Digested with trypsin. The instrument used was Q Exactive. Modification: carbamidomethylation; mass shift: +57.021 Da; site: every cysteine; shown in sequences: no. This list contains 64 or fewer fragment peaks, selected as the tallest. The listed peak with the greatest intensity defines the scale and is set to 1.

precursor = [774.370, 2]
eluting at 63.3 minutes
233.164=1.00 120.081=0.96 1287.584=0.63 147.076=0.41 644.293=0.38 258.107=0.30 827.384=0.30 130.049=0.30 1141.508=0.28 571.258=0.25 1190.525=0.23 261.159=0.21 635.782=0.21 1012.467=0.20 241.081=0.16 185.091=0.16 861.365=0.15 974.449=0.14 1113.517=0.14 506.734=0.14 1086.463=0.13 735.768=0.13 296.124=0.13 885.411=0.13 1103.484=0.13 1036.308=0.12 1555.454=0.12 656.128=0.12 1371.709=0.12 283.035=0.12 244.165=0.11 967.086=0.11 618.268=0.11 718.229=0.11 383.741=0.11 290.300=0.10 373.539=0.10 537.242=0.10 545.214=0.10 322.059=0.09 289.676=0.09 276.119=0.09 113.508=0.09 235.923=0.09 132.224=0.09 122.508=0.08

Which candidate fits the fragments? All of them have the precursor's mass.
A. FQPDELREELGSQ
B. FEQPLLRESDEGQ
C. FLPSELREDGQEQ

Select C (FLPSELREDGQEQ). Ion matches (b and y): 1 for A, 1 for B and 9 for C.

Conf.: near certain, 99%
Fragment annotation:
  233.16 a2+
  120.08 imm. F
  1287.58 y11+
  147.08 y1+
  644.29 y11++
  258.11 y2-H2O+
  130.05 y1-NH3+
  1190.53 y10+
  261.16 b2+
  635.78 y11-NH3++
  185.09 int. PS
  861.37 y7+
  974.45 y8+
  1086.46 y9-NH3+
  1103.48 y9+
  276.12 y2+